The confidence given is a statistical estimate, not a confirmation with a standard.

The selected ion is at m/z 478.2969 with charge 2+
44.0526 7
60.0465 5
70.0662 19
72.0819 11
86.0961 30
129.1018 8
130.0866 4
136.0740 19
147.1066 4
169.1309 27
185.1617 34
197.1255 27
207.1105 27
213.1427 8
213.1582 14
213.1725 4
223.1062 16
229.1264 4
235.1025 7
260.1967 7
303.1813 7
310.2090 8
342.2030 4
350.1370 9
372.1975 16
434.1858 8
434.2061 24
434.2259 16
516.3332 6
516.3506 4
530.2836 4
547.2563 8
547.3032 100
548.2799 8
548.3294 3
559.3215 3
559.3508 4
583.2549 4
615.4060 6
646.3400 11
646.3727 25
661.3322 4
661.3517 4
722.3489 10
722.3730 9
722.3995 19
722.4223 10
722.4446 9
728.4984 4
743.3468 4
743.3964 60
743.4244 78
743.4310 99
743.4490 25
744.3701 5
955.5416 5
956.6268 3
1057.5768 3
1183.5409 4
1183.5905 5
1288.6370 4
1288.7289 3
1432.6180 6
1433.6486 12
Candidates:
1. VIPVIMAGR: almost certain, 99%
Modified residues: none; Calculated monoisotopic mass: 954.5685 Da; Error: +11.3 ppm; Backbone bonds with an ion: 5 of 8; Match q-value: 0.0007; From protein: DEAD-box ATP-dependent RNA helicase CshB (cshB, A5VIX6); Protein positions: 34-42; Taxon: Limosilactobacillus reuteri; Observed mass: 954.579 Da
Annotated peaks: 70.0662 imm. P | 72.0819 imm. V | 86.0961 imm. L/I | 185.1617 a2 | 213.1582 b2 | 303.1813 y3 | 310.2090 b3 | 434.2259 y4 | 530.2836 y5-NH3 | 547.3032 y5 | 646.3727 y6 | 743.4244 y7

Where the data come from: Conditions of this sample: organism: Lactobacillus reuteri; strain: ATCC 23272; material: cell pellet; time: 60 h growth; medium: MRS broth, anaerobic. Protein digestion was performed with trypsin. MS used: TripleTOF 5600.